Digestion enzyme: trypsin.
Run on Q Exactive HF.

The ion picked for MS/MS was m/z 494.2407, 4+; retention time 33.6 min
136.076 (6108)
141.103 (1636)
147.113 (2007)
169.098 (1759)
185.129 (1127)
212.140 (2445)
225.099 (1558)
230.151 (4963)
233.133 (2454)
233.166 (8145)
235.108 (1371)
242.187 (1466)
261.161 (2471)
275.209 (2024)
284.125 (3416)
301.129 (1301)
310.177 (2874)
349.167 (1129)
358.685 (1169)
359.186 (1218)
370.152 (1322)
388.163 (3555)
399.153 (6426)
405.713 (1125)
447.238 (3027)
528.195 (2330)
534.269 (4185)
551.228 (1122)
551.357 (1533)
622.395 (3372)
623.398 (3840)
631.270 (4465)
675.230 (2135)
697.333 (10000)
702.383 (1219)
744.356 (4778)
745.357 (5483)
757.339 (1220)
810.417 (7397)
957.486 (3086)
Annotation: 697.333 [y5] | 233.166 [int(LF-CO)] | 810.417 [y6] | 399.153 [int(PADD)] | 136.076 [immonium Y] | 230.151 [b2] | 534.269 [y4] | 388.163 [int(YSH)] | 284.125 [int(PAD)] | 957.486 [y7] | 447.238 [y3] | 310.177 [y2] | 261.161 [int(LF)] | 212.140 [b2-H2O] | 528.195 [int(PADDE)] | 675.230 [int(PADDEM(+15.99))] | 147.113 [y1] | 169.098 [int(PA)] | 141.103 [int(PA-CO)] | 225.099 [int(SH)] | 370.152 [int(YSH-H2O)] | 301.129 [int(HY)] | 757.339 [b7] | 349.167 [y5++] | 405.713 [y6++] | 551.228 [int(YSHY)]
Top candidate: TKPADDEM(+15.99)LFIYSHYK, probability 0.99
Modified residues: oxidation on M8 | Molecular formula: C90H132N20O28S | Explained intensity: 71% | Backbone bonds with an ion: 9 of 15 | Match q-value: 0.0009 | Measured neutral mass: 1972.934 Da